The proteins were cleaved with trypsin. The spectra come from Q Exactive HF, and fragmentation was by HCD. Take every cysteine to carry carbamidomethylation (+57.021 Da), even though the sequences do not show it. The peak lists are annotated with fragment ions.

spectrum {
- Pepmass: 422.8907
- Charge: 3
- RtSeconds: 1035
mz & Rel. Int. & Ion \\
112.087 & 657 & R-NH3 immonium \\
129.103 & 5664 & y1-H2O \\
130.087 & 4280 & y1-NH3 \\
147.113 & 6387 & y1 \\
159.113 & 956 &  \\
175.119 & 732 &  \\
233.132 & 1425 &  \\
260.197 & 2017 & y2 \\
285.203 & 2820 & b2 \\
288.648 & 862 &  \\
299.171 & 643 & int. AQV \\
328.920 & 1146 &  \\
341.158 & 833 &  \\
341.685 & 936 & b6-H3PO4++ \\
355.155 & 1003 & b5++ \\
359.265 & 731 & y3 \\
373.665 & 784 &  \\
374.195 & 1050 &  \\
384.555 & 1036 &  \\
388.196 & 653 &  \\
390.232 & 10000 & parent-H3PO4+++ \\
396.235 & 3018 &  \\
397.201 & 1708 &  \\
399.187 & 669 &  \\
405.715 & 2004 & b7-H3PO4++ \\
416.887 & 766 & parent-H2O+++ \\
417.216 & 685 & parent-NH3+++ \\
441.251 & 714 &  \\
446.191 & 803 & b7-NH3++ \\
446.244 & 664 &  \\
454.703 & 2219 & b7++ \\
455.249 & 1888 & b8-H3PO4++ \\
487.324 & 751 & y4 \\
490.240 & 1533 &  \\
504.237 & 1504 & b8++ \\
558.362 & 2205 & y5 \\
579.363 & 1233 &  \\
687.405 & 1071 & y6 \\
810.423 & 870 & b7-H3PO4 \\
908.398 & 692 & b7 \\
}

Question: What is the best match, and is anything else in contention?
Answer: RKS(ph)QEAQVLK (near certain)

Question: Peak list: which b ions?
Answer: b2, b5, b7 and b8.